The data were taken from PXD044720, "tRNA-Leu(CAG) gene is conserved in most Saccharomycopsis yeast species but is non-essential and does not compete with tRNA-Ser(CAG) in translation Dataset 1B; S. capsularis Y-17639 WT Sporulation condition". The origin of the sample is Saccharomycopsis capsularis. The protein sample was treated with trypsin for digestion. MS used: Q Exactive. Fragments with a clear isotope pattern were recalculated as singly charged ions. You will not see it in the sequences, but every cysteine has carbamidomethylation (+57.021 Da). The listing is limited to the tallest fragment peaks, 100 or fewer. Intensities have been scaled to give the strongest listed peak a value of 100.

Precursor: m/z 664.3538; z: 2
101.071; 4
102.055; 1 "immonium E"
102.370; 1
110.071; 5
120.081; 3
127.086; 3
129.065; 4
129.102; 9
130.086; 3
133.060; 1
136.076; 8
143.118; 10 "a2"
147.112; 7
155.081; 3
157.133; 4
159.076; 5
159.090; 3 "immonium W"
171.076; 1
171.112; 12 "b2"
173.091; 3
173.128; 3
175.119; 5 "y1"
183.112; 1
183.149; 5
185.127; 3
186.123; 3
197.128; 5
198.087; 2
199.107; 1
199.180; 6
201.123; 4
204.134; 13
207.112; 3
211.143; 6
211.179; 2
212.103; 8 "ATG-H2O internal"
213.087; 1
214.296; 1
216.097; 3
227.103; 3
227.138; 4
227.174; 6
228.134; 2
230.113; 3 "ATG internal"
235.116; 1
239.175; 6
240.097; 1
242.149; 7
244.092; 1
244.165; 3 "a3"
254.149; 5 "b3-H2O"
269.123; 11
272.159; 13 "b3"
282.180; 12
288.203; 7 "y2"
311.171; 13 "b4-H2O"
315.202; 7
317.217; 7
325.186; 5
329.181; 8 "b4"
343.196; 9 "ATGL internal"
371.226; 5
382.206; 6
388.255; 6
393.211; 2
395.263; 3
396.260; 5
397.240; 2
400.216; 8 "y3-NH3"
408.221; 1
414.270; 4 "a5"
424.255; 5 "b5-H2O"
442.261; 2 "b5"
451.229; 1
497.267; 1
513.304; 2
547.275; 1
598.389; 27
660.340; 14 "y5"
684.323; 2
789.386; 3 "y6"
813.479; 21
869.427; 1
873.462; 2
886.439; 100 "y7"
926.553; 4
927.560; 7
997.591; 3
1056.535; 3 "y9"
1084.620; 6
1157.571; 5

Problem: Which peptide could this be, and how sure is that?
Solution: VATGLPEGWEIR, probability 99%